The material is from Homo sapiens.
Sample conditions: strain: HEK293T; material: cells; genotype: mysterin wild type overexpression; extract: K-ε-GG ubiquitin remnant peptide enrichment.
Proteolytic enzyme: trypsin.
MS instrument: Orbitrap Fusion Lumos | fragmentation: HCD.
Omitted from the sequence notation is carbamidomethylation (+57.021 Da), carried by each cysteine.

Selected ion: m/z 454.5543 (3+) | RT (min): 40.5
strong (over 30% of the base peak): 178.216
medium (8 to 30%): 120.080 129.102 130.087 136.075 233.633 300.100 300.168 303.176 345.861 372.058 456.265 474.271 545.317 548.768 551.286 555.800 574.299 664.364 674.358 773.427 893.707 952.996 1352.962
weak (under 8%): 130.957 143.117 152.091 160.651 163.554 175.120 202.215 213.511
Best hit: EGMEAAVEK(+114.04)QR
Est. probability: 99%
Modifications: a diglycine remnant of ubiquitin on K9 | Theoretical neutral mass: 1360.6405 Da | Matched intensity: 20% | Protein: 5'-3' exoribonuclease 2 (XRN2, Q9H0D6) | Precursor neutral mass: 1360.641 Da
Labelled peaks: 152.091 is y2^2; 175.120 is y1; 300.100 is b3-H2O; 303.176 is y2; 545.317 is y3; 674.358 is y4; 773.427 is y5